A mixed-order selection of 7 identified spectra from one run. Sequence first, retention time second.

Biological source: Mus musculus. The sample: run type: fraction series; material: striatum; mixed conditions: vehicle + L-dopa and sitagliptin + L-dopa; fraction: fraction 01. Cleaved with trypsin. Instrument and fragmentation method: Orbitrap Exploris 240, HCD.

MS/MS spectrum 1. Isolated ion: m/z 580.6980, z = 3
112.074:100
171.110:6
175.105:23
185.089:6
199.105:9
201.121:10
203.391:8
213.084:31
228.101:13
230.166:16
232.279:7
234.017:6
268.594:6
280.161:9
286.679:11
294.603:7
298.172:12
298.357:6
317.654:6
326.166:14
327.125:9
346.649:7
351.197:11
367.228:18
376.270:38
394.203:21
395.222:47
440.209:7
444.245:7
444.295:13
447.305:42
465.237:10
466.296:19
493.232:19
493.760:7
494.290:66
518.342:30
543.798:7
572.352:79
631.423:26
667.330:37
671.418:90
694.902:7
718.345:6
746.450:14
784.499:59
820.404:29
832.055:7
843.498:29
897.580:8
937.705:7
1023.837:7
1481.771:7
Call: [TMT6plex]-TLQVLLPDLAAK[TMT6plex]
Confidence in the match: very strong, 99%
Interpreted peaks:
intact tag	230.166
LPD internal	326.166
y1	376.270
b2	444.295
y2	447.305
y3	518.342
b3	572.352
y4	631.423
b4	671.418
y5	746.450
b5	784.499
y6	843.498
b6	897.580
Retention time: 100.5 min

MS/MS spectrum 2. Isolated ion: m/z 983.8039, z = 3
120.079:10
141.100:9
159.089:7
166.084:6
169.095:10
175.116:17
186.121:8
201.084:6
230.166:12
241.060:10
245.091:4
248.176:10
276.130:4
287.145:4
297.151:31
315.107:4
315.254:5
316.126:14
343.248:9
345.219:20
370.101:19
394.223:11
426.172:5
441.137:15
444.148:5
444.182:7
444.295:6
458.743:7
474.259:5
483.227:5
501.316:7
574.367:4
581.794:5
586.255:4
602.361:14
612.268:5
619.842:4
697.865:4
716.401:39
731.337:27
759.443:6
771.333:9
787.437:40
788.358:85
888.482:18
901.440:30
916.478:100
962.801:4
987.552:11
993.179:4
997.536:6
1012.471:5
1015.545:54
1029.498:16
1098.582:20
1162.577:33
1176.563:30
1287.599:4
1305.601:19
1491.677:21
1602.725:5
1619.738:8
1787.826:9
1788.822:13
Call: [TMT6plex]-ITGTNAEVM[Oxidation]PAQWEFQIGPC[Carbamidomethyl]EGIR
Confidence in the match: very strong, 99%
Interpreted peaks:
immonium F	120.079
PA-CO internal	141.100
immonium W	159.089
PA internal	169.095
y1	175.116
AE internal	201.084
intact tag	230.166
M[Oxidation]P internal	245.091
FQ internal	276.130
PAQ internal	297.151
GPC[Carbamidomethyl] internal	315.107
a1	315.254
WE internal	316.126
b1	343.248
y3	345.219
QWE-H2O internal	426.172
GPC[Carbamidomethyl]E internal	444.148
QWE internal	444.182
b2	444.295
y4	474.259
PAQW internal	483.227
b3	501.316
a4	574.367
b4	602.361
PAQWE internal	612.268
b5	716.401
y6	731.337
a6	759.443
y7-NH3	771.333
b6	787.437
y7	788.358
a7	888.482
y8	901.440
b7	916.478
a8	987.552
b8-H2O	997.536
y9-NH3	1012.471
b8	1015.545
y9	1029.498
b9-CH4SO	1098.582
b9	1162.577
y10	1176.563
y11-H2O	1287.599
y11	1305.601
y12	1491.677
y13	1619.738
y15	1787.826
y15 isotope	1788.822
Retention time: 95.5 min

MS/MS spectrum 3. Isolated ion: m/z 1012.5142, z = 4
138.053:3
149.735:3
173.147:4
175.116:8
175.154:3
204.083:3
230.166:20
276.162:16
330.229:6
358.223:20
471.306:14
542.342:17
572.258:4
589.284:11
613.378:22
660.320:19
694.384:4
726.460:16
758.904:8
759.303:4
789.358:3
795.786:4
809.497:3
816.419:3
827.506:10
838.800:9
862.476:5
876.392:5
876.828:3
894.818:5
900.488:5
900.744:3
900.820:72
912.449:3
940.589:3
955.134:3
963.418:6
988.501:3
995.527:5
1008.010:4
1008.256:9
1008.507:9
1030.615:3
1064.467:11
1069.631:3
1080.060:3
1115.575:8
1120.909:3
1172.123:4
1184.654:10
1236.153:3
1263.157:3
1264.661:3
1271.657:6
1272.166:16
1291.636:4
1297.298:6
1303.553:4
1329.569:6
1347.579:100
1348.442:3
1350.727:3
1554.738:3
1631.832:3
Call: [TMT6plex]-QLAALTLEDEEEVK[TMT6plex]K[TMT6plex]EADPGETSSEAPSETR
Confidence in the match: very strong, 99%
Interpreted peaks:
y1	175.116
intact tag	230.166
y2	276.162
a1	330.229
b1	358.223
b2	471.306
b3	542.342
y5-NH3	572.258
y5	589.284
b4	613.378
y6	660.320
b5	726.460
y7	789.358
b15^3+	795.786
b6-H2O	809.497
b6	827.506
b16^3+	838.800
b17^3+	862.476
y8	876.392
b18^3+	900.820
b7	940.589
y22^3+	955.134
y9	963.418
p-H2O^4+	1008.010
p-NH3^4+	1008.256
p-NH3^4+ isotope	1008.507
y10	1064.467
b8	1069.631
b9	1184.654
b30^3+	1291.636
y13-H2O	1329.569
y13	1347.579
b18^2+	1350.727
b12-NH3	1554.738
Retention time: 70.8 min

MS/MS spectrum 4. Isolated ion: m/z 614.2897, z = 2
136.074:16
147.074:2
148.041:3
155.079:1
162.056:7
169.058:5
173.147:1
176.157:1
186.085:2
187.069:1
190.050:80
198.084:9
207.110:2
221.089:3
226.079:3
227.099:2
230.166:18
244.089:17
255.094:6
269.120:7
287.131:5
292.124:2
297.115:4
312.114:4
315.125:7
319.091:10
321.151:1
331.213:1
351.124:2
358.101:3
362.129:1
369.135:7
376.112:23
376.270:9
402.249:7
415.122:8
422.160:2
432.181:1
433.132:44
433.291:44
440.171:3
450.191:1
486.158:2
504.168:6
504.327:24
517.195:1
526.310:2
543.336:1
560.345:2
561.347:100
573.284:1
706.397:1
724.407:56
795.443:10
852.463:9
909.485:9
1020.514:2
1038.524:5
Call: [Acetyl]-M[Oxidation]EGGAYGAGK[TMT6plex]
Confidence in the match: very strong, 99%
Interpreted peaks:
immonium Y	136.074
a1	162.056
EG-H2O internal	169.058
GGA internal	186.085
EG internal	187.069
b1	190.050
YG internal	221.089
EGG-H2O internal	226.079
intact tag	230.166
EGG internal	244.089
b2-CH4SO	255.094
GAY internal	292.124
b3-CH4SO	312.114
EGGA internal	315.125
b2	319.091
b3-H2O	358.101
b4-CH4SO	369.135
b3	376.112
y1	376.270
b4-H2O	415.122
b4	433.132
y2	433.291
b5-CH4SO	440.171
b5-H2O	486.158
b5	504.168
y3	504.327
y4-H2O	543.336
y4	561.347
y5	724.407
y6	795.443
y7	852.463
y8	909.485
y9-H2O	1020.514
y9	1038.524
Retention time: 34.8 min

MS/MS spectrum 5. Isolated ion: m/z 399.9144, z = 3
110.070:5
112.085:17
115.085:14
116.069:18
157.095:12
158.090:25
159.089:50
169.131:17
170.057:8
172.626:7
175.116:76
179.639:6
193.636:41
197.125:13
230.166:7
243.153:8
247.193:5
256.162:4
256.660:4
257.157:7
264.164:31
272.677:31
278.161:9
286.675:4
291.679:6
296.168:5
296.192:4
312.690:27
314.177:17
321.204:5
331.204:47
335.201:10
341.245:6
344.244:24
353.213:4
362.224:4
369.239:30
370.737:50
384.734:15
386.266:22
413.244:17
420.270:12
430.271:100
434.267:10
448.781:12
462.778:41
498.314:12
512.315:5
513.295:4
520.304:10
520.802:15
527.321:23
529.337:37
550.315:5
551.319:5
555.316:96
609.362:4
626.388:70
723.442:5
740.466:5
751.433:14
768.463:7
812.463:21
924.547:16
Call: [TMT6plex]-RWPVVGVR
Confidence in the match: very strong, 99%
Interpreted peaks:
immonium R-NH3	112.085
VG internal	157.095
y1-NH3	158.090
immonium W	159.089
PV-CO internal	169.131
y1	175.116
b1^2+	193.636
PV internal	197.125
intact tag	230.166
VVG internal	256.162
y5-NH3^2+	256.660
y2-NH3	257.157
b2-NH3^2+	278.161
b2^2+	286.675
PVV internal	296.192
y3-NH3	314.177
y3	331.204
b3^2+	335.201
PVVG internal	353.213
b4^2+	384.734
b1	386.266
y4-NH3	413.244
y4	430.271
b5^2+	434.267
b6^2+	462.778
b7^2+	512.315
y5	529.337
b2-NH3	555.316
y6-NH3	609.362
y6	626.388
a4	740.466
b4-NH3	751.433
b4	768.463
y7	812.463
b6	924.547
Retention time: 40.6 min

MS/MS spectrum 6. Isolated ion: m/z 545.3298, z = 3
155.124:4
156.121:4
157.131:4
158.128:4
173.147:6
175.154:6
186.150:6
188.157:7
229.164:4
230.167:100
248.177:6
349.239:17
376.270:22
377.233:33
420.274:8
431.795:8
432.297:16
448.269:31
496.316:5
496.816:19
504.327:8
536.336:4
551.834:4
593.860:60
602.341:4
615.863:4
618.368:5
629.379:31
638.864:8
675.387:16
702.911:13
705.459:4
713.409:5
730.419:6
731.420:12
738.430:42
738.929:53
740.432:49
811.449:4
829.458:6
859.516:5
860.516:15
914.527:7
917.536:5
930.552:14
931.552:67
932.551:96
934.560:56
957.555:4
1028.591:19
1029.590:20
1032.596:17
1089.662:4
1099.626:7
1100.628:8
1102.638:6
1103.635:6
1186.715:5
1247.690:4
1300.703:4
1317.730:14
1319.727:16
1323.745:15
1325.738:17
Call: [TMT6plex]-FAPGK[TMT6plex]GNQK[TMT6plex]
Confidence in the match: very strong, 99%
Interpreted peaks:
intact tag	230.167
a1	349.239
y1	376.270
b1	377.233
a2	420.274
b2	448.269
y2	504.327
y7^2+	593.860
b4	602.341
y3	618.368
y8^2+	629.379
y4	675.387
PGK[TMT6plex]GNQ internal	811.449
y6	1089.662
y7	1186.715
Retention time: 30.1 min

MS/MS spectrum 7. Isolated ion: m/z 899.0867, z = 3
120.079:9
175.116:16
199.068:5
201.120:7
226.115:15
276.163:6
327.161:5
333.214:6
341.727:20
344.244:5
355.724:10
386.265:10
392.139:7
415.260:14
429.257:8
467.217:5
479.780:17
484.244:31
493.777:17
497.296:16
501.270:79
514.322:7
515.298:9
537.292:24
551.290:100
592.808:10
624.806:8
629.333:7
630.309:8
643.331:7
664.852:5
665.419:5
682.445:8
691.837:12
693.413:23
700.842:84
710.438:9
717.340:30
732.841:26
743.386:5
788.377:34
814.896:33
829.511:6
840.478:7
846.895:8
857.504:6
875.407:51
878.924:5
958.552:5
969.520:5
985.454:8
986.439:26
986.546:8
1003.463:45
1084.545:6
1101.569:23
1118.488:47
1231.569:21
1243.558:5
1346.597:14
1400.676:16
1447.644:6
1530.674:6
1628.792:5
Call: [TMT6plex]-RQPVFEDM[Oxidation]TDIDQSASEPQTR
Confidence in the match: very strong, 99%
Interpreted peaks:
immonium F	120.079
y1	175.116
QP internal	226.115
y2	276.163
PQT internal	327.161
b4^2+	355.724
b1	386.265
FED internal	392.139
b5^2+	429.257
y4-NH3	484.244
b6^2+	493.777
b2-NH3	497.296
y4	501.270
b2	514.322
b7^2+	551.290
b8^2+	624.806
y5	630.309
a4	682.445
b4-NH3	693.413
b4	710.438
y6	717.340
b10^2+	732.841
y7	788.377
a5	829.511
b5-NH3	840.478
b12^2+	846.895
b5	857.504
y8	875.407
a6	958.552
b6-NH3	969.520
y9-H2O	985.454
y9-NH3	986.439
b6	986.546
y9	1003.463
b7-NH3	1084.545
b7	1101.569
y10	1118.488
y11	1231.569
y12	1346.597
b10-CH4SO	1400.676
y13	1447.644
y14-CH4SO	1530.674
b12-CH4SO	1628.792
Retention time: 43.1 min